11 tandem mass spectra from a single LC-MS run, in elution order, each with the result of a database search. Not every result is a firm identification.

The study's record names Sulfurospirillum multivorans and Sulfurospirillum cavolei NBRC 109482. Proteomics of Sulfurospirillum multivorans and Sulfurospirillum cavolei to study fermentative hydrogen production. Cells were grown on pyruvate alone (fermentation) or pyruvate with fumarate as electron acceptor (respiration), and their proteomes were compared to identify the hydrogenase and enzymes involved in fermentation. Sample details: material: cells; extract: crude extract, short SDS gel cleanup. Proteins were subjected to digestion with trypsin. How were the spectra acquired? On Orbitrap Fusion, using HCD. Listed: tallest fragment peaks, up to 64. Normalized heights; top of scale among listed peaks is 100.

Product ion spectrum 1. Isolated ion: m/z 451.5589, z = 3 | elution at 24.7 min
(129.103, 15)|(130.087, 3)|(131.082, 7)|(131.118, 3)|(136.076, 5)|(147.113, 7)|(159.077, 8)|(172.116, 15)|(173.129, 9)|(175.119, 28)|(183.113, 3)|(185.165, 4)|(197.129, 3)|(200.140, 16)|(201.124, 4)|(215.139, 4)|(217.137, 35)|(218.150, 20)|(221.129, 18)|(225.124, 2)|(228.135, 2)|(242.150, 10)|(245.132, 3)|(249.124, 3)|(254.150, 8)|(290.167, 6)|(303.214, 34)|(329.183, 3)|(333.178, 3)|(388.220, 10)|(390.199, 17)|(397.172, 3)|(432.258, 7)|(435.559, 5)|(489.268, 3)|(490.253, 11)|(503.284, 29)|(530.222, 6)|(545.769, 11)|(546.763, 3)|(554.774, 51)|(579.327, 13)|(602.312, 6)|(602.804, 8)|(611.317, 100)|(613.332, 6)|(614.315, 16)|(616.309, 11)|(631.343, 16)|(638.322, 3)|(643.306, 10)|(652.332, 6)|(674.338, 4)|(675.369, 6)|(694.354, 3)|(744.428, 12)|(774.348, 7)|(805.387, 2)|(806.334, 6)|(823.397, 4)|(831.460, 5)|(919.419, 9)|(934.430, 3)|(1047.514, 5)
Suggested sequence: MLEREDFEKR (prob. 0.99)
PTMs: none; Elemental formula: C57H93N17O19S; Calculated mass: 1351.6554 Da; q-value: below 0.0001; Order not shown by the fragments: none
Ions assigned: 175.119 = y1; 217.137 = a2; 245.132 = b2; 290.167 = y4^2+; 303.214 = y2; 432.258 = y3; 490.253 = y7^2+; 530.222 = int(ERED); 545.769 = y8-H2O^2+; 554.774 = y8^2+; 579.327 = y4; 602.312 = y9-H2O^2+; 602.804 = y9-NH3^2+; 611.317 = y9^2+; 694.354 = y5; 774.348 = b6; 805.387 = y6-H2O; 823.397 = y6
Probable second peptide in the scan: ASLQIGDAK [z=2] - 147.113 = y1; 159.077 = b2; 218.150 = y2; 333.178 = y3; 390.199 = y4; 503.284 = y5; 631.343 = y6; 744.428 = y7; 831.460 = y8

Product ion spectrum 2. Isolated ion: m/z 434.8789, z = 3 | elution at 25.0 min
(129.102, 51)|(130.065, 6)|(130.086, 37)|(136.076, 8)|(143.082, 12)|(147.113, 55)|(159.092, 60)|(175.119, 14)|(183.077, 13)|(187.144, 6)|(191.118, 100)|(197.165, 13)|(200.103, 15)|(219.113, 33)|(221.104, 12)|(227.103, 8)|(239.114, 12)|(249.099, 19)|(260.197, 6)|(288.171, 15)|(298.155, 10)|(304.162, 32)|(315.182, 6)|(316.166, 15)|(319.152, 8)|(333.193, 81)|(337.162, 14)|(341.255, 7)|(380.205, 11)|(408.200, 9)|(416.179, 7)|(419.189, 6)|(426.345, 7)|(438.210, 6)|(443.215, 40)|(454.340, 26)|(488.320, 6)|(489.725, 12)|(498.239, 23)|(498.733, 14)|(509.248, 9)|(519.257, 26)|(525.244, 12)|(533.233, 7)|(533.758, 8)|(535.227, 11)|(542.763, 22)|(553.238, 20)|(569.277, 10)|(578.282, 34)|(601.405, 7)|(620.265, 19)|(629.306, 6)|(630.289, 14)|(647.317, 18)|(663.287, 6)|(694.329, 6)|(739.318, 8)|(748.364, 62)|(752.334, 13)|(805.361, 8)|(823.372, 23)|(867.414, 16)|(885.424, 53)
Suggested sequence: FAAQHTQGEWK (prob. 0.99)
PTMs: none; Elemental formula: C59H83N17O17; Calculated mass: 1301.6153 Da; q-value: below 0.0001; Protein: Cytochrome C (SMUL_3262, A0AA86ARJ9); Position in protein: 48-58; Order not shown by the fragments: A3-Q4, G8-E9
Ions assigned: 129.102 = y1-H2O; 130.086 = y1-NH3; 143.082 = int(AA); 147.113 = y1; 159.092 = immonium W; 191.118 = a2; 200.103 = int(AQ); 219.113 = b2; 221.104 = int(HT-H2O); 239.114 = int(HT); 315.182 = y2-H2O; 316.166 = y2-NH3; 333.193 = y2; 337.162 = int(AQH); 408.200 = int(AAQH); 416.179 = int(TQGE); 438.210 = int(AQHT); 443.215 = y7^2+; 498.239 = y8-H2O^2+; 498.733 = y8-NH3^2+; 519.257 = y4; 533.758 = y9-H2O^2+; 542.763 = y9^2+; 569.277 = y10-H2O^2+; 578.282 = y10^2+; 629.306 = y5-H2O; 630.289 = y5-NH3; 647.317 = y5; 748.364 = y6; 867.414 = y7-H2O; 885.424 = y7

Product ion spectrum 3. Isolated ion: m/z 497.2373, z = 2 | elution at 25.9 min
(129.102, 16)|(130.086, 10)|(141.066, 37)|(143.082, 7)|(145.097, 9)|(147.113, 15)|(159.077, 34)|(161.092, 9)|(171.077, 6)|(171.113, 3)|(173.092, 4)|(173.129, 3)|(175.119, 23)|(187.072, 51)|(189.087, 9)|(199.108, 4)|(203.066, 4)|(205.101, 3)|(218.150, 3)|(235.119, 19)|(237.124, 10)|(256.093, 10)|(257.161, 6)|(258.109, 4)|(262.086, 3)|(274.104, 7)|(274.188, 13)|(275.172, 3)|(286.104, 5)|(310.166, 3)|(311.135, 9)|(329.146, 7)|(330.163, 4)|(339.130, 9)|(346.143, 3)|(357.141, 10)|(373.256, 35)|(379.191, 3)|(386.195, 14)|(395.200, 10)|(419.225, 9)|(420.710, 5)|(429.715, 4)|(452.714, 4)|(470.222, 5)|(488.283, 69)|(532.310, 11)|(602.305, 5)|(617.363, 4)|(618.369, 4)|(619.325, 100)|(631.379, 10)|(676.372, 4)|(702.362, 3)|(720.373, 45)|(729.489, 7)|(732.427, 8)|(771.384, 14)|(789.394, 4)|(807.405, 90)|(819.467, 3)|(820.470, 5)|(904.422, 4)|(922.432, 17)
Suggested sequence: ADSTMDVVR (prob. 0.99)
PTMs: none; Elemental formula: C39H68N12O16S; Calculated mass: 992.4597 Da; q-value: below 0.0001; Order not shown by the fragments: none
Ions assigned: 159.077 = a2; 161.092 = int(ST-CO); 171.077 = int(ST-H2O); 175.119 = y1; 187.072 = b2; 189.087 = int(ST); 203.066 = int(DS); 256.093 = b3-H2O; 257.161 = y2-NH3; 274.104 = b3; 274.188 = y2; 310.166 = y5^2+; 346.143 = int(MDV); 357.141 = b4-H2O; 373.256 = y3; 395.200 = y7-H2O^2+; 452.714 = y8-H2O^2+; 488.283 = y4; 619.325 = y5; 702.362 = y6-H2O; 720.373 = y6; 789.394 = y7-H2O; 807.405 = y7; 904.422 = y8-H2O; 922.432 = y8

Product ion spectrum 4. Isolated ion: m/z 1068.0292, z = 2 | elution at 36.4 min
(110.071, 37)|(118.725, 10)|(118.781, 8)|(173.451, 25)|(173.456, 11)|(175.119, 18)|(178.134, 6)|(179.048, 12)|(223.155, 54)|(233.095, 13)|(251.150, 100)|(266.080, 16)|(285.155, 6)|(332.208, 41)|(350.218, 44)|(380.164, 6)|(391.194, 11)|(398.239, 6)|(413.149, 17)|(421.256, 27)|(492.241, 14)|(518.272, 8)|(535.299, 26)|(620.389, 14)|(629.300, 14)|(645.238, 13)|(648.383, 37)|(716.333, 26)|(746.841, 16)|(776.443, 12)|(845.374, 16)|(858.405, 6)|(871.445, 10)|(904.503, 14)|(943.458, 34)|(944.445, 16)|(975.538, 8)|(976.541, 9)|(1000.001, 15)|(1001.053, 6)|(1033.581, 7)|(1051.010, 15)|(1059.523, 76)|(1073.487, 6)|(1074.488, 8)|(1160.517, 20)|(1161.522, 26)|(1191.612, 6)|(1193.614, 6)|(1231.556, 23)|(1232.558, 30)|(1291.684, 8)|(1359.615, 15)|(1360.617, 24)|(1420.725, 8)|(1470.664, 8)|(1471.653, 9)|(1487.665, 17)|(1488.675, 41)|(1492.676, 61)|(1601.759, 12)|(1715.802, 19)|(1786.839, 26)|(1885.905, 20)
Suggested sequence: HLVANIQQASEVESHTSER (prob. 0.99)
PTMs: none; Elemental formula: C88H143N29O33; Calculated mass: 2134.0403 Da; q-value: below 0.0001; Protein: Methyl-accepting chemotaxis protein (SMUL_1608, A0AA86ANW8); Position in protein: 194-212; Order not shown by the fragments: H1-L2, S17-E18
Ions assigned: 110.071 = immonium H; 175.119 = y1; 223.155 = a2; 251.150 = b2; 285.155 = int(VAN); 332.208 = b3-H2O; 350.218 = b3; 391.194 = y3; 398.239 = int(LVAN); 421.256 = b4; 492.241 = y4; 518.272 = b5-NH3; 535.299 = b5; 620.389 = a6; 629.300 = y5; 648.383 = b6; 716.333 = y6; 776.443 = b7; 845.374 = y7; 904.503 = b8; 944.445 = y8; 975.538 = b9; 976.541 = b9 M+1; 1059.523 = prec-NH3^2+; 1073.487 = y9; 1160.517 = y10; 1161.522 = y10 M+1; 1191.612 = b11; 1231.556 = y11; 1232.558 = y11 M+1; 1359.615 = y12; 1360.617 = y12 M+1; 1487.665 = y13

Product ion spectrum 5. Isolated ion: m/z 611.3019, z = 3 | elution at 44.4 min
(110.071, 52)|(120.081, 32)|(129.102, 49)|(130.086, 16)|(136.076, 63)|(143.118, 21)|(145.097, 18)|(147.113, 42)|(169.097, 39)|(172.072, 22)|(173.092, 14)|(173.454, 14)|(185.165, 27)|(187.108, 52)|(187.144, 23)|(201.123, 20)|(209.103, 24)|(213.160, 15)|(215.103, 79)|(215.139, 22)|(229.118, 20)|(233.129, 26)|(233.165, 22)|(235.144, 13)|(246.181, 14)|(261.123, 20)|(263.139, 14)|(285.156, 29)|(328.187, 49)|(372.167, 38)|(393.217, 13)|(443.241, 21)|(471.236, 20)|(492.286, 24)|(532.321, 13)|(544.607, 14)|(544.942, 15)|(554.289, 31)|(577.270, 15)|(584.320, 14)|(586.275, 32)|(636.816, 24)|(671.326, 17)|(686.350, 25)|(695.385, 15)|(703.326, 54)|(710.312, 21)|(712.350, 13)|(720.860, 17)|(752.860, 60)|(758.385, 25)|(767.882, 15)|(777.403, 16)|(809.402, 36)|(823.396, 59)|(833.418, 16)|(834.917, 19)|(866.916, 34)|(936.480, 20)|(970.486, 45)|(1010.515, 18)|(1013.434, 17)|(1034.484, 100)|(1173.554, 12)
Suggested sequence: VDIVYAHPNDTDVM[Oxidation]VK (prob. 0.99)
PTMs: oxidation on M14; Elemental formula: C80H126N20O27S; Calculated mass: 1830.8822 Da; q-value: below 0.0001; Protein: L-asparagine amidohydrolase (ansA, A0AA86AQI4); Position in protein: 236-251; Order not shown by the fragments: Y5-A6, P8-N9, D10-D12
Ions assigned: 110.071 = immonium H; 129.102 = y1-H2O; 130.086 = y1-NH3; 136.076 = immonium Y; 147.113 = y1; 185.165 = int(IV-CO); 187.108 = a2; 201.123 = int(DI-CO); 209.103 = int(AH); 213.160 = int(IV); 215.103 = b2; 229.118 = int(DI); 235.144 = int(VY-CO); 246.181 = y2; 263.139 = int(VY); 328.187 = b3; 372.167 = int(YAH); 393.217 = y3; 471.236 = int(VYAH); 492.286 = y4; 577.270 = y10-H2O^2+; 586.275 = y10^2+; 671.326 = y12-CH4SO^2+; 703.326 = y12^2+; 720.860 = y13-CH4SO^2+; 752.860 = y13^2+; 777.403 = y14-CH4SO^2+; 809.402 = y14^2+; 823.396 = y7; 834.917 = y15-CH4SO^2+; 866.916 = y15^2+; 970.486 = y9-CH4SO; 1034.484 = y9

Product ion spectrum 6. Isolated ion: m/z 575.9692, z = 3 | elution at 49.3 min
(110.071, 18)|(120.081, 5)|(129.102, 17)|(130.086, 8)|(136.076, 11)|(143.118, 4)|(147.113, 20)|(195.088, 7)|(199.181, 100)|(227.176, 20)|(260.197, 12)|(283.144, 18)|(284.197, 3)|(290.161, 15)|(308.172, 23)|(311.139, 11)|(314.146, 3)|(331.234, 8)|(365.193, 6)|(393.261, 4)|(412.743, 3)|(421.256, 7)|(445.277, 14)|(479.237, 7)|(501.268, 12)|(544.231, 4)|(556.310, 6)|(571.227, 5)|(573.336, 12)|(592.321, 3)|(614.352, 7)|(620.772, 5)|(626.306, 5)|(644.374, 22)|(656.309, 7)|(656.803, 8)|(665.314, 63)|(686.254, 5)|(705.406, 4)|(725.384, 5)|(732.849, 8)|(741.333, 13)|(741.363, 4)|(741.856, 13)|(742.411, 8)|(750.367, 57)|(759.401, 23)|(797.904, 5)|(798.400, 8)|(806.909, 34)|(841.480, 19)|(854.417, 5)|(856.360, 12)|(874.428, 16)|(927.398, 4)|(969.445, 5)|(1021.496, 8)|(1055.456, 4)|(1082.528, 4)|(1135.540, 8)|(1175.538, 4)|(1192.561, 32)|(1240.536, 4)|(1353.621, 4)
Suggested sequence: IIGIHGNFDDAQNALK (prob. 0.99)
PTMs: none; Elemental formula: C76H120N22O24; Calculated mass: 1724.8846 Da; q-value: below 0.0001; Protein: Threonine synthase (thrC, A0AA86DYG7); Position in protein: 189-204; Order not shown by the fragments: none
Ions assigned: 110.071 = immonium H; 120.081 = immonium F; 129.102 = y1-H2O; 130.086 = y1-NH3; 147.113 = y1; 195.088 = int(HG); 199.181 = a2; 227.176 = b2; 260.197 = y2; 284.197 = b3; 308.172 = int(GIH); 314.146 = int(AQN); 331.234 = y3; 365.193 = int(GIHG); 421.256 = int(IGIH); 445.277 = y4; 556.310 = y5-NH3; 573.336 = y5; 644.374 = y6; 656.309 = y12-H2O^2+; 656.803 = y12-NH3^2+; 665.314 = y12^2+; 705.406 = b7; 741.363 = y14-H2O^2+; 741.856 = y14-NH3^2+; 750.367 = y14^2+; 759.401 = y7; 797.904 = y15-H2O^2+; 798.400 = y15-NH3^2+; 806.909 = y15^2+; 874.428 = y8; 1021.496 = y9; 1082.528 = b10; 1135.540 = y10; 1175.538 = y11-NH3; 1192.561 = y11
Probable second peptide in the scan: FYVQLPEGAK [z=2] - 311.139 = b2; 501.268 = y5; 614.352 = y6; 742.411 = y7; 841.480 = y8

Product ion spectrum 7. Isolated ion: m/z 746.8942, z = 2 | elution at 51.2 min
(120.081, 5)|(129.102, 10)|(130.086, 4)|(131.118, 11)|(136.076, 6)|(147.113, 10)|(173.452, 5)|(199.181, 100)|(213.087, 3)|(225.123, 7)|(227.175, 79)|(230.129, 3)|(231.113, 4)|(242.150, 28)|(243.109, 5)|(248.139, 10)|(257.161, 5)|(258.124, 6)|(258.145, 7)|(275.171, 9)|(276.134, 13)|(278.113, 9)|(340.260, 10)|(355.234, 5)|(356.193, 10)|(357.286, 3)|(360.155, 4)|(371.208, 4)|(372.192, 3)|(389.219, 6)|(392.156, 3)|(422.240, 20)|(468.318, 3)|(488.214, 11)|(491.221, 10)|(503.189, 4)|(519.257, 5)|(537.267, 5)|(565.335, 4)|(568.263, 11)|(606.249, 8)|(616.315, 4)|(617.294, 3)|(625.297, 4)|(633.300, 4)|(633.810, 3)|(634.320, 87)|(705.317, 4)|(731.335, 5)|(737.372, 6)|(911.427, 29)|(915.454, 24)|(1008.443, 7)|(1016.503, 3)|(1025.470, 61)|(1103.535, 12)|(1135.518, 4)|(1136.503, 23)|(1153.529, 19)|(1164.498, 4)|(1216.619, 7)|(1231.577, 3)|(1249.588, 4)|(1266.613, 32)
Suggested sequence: LILQNYNPDFQK (prob. 0.99)
PTMs: none; Elemental formula: C69H105N17O20; Calculated mass: 1491.7722 Da; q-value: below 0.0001; Protein: NTP transferase domain-containing protein (SMUL_2481, A0AA86AN62); Position in protein: 166-177; Order not shown by the fragments: Y6-N7
Ions assigned: 120.081 = immonium F; 129.102 = y1-H2O; 130.086 = y1-NH3; 136.076 = immonium Y; 147.113 = y1; 199.181 = a2; 213.087 = int(PD); 227.175 = b2; 242.150 = int(LQ); 243.109 = int(QN); 248.139 = int(FQ-CO); 257.161 = y2-H2O; 258.145 = y2-NH3; 275.171 = y2; 276.134 = int(FQ); 278.113 = int(NY); 340.260 = b3; 355.234 = int(ILQ); 356.193 = int(LQN); 360.155 = int(PDF); 392.156 = int(NYN); 422.240 = y3; 468.318 = b4; 488.214 = int(PDFQ); 519.257 = y4-H2O; 537.267 = y4; 565.335 = b5-NH3; 568.263 = y9-H2O^2+; 616.315 = y5-H2O; 617.294 = y5-NH3; 625.297 = y10-NH3^2+; 633.810 = y10^2+; 634.320 = y5; 731.335 = y6-NH3; 911.427 = y7; 1008.443 = y8-NH3; 1025.470 = y8; 1135.518 = y9-H2O; 1136.503 = y9-NH3; 1153.529 = y9; 1249.588 = y10-NH3; 1266.613 = y10

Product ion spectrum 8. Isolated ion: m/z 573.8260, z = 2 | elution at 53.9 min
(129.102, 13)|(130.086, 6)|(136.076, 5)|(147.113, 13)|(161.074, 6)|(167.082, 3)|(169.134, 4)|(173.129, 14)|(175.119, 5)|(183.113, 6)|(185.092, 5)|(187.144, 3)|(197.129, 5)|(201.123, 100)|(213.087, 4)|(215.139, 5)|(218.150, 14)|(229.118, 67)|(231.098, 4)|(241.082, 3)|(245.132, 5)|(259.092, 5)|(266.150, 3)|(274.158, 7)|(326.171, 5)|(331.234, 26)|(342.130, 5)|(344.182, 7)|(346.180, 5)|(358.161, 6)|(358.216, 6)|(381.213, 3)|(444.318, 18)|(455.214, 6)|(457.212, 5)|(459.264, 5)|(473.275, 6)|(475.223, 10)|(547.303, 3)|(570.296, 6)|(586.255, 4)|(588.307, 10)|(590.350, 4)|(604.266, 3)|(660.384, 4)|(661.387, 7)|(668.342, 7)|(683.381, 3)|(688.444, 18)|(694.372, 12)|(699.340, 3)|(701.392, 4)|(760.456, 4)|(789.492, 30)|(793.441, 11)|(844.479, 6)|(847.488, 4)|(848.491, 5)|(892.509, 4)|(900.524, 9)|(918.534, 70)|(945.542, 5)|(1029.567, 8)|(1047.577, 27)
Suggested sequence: VEETLMILAK (prob. 0.99)
PTMs: none; Elemental formula: C51H91N11O16S; Calculated mass: 1145.6366 Da; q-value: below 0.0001; Order not shown by the fragments: L5-M6
Ions assigned: 129.102 = y1-H2O; 130.086 = y1-NH3; 147.113 = y1; 187.144 = int(TL-CO); 197.129 = int(TL-H2O); 201.123 = a2; 213.087 = int(ET-H2O); 215.139 = int(TL); 218.150 = y2; 229.118 = b2; 231.098 = int(ET); 241.082 = int(EE-H2O); 245.132 = int(LM); 259.092 = int(EE); 326.171 = int(ETL-H2O); 331.234 = y3; 344.182 = int(ETL); 346.180 = int(TLM); 358.161 = b3; 358.216 = int(LMI); 444.318 = y4; 459.264 = int(TLMI); 475.223 = int(ETLM); 688.444 = y6; 789.492 = y7; 900.524 = y8-H2O; 918.534 = y8; 1029.567 = y9-H2O; 1047.577 = y9

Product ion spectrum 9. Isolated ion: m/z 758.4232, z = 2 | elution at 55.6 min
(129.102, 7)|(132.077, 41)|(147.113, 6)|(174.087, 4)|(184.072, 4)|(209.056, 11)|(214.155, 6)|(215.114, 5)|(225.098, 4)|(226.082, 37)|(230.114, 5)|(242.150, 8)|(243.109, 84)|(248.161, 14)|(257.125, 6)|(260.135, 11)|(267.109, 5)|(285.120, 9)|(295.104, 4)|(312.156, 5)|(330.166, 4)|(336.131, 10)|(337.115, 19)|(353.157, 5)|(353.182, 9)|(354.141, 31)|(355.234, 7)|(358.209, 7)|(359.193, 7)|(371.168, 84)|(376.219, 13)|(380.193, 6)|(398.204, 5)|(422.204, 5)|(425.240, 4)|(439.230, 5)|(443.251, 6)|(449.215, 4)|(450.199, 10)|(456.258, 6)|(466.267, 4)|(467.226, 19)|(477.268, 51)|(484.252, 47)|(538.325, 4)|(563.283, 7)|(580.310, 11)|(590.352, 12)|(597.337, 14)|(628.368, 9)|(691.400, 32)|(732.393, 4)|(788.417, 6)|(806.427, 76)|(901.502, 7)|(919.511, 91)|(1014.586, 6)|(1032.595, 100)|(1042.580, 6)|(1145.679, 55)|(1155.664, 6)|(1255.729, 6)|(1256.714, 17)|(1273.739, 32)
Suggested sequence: NQQLLIDTITQTK (prob. 0.99)
PTMs: none; Elemental formula: C65H114N18O23; Calculated mass: 1514.8304 Da; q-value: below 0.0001; Protein: Outer membrane protein assembly factor BamD (bamD, A0AA86AKP5); Position in protein: 125-137; Order not shown by the fragments: N1-Q2
Ions assigned: 129.102 = y1-H2O; 147.113 = y1; 214.155 = int(QL-CO); 215.114 = a2; 225.098 = b2-H2O; 226.082 = b2-NH3; 230.114 = int(TQ); 242.150 = int(QL); 243.109 = b2; 248.161 = y2; 257.125 = int(QQ); 312.156 = int(IDT-H2O); 330.166 = int(IDT); 353.157 = b3-H2O; 354.141 = b3-NH3; 355.234 = int(QLL); 358.209 = y3-H2O; 359.193 = y3-NH3; 371.168 = b3; 376.219 = y3; 443.251 = int(LIDT); 456.258 = a4; 467.226 = b4-NH3; 477.268 = y4; 484.252 = b4; 580.310 = b5-NH3; 590.352 = y5; 597.337 = b5; 628.368 = y11-H2O^2+; 691.400 = y6; 788.417 = y7-H2O; 806.427 = y7; 901.502 = y8-H2O; 919.511 = y8; 1014.586 = y9-H2O; 1032.595 = y9; 1145.679 = y10; 1255.729 = y11-H2O; 1256.714 = y11-NH3; 1273.739 = y11

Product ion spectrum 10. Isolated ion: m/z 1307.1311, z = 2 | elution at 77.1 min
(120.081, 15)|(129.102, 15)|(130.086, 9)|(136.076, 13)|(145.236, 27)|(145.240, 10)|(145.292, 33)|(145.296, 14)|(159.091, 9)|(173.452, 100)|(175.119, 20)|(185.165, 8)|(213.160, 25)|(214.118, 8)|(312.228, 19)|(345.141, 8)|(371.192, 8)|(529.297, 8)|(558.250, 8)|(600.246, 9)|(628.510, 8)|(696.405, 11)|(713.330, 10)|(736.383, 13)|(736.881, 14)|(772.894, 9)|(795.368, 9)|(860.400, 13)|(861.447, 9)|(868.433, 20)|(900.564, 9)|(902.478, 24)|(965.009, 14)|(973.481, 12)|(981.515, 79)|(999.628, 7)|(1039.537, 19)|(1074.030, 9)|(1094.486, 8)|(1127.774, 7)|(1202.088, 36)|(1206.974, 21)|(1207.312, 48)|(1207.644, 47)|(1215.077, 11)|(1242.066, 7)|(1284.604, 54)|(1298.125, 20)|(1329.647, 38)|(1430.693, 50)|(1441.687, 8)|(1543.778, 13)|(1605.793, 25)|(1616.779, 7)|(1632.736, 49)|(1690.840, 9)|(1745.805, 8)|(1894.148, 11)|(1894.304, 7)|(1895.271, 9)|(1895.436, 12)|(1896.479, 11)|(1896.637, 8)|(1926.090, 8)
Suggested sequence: LREAYFIYTGDMGDIPYAASFGR (prob. 0.60) / anything else (prob. 0.40)
Ions assigned: 120.081 = immonium F; 136.076 = immonium Y; 175.119 = y1; 868.433 = y8; 981.515 = y9; 1242.066 = y22-NH3^2+; 1284.604 = y12; 1298.125 = prec-H2O^2+; 1329.647 = b11; 1632.736 = b14; 1745.805 = b15

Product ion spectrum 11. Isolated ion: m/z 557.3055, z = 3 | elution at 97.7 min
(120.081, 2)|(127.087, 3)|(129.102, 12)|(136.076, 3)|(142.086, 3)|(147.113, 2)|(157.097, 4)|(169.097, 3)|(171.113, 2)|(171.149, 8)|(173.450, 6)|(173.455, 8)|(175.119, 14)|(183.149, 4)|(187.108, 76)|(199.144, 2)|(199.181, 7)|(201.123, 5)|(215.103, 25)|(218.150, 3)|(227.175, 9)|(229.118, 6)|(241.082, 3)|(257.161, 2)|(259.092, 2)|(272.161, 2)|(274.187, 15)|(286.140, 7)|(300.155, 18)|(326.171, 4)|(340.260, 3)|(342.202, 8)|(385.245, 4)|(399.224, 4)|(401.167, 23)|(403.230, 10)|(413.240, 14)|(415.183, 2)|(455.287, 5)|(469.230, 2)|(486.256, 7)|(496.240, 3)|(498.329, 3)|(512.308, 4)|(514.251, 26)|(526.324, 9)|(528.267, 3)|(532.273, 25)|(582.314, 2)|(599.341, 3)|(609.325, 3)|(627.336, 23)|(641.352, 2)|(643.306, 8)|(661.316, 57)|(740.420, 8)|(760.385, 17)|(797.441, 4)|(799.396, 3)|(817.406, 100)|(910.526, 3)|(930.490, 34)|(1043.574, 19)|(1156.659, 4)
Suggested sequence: DVADIILLGVEEEVR (prob. 0.99)
PTMs: none; Elemental formula: C73H124N18O26; Calculated mass: 1668.8934 Da; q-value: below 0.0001; Order not shown by the fragments: D1-V2
Ions assigned: 129.102 = int(GV-CO); 157.097 = int(GV); 171.113 = int(VA); 175.119 = y1; 187.108 = a2; 199.181 = int(II-CO); 201.123 = int(DI-CO); 215.103 = b2; 227.175 = int(II); 229.118 = int(DI); 241.082 = int(EE-H2O); 257.161 = y2-NH3; 259.092 = int(EE); 274.187 = y2; 286.140 = b3; 300.155 = int(ADI); 340.260 = int(IIL); 342.202 = int(DII); 399.224 = int(VADI); 401.167 = b4; 403.230 = y3; 413.240 = int(ADII); 415.183 = int(GVEE); 455.287 = int(DIIL); 486.256 = a5; 496.240 = b5-H2O; 514.251 = b5; 532.273 = y4; 599.341 = a6; 609.325 = b6-H2O; 627.336 = b6; 643.306 = y5-H2O; 661.316 = y5; 740.420 = b7; 760.385 = y6; 799.396 = y7-H2O; 817.406 = y7; 910.526 = b9; 930.490 = y8; 1043.574 = y9; 1156.659 = y10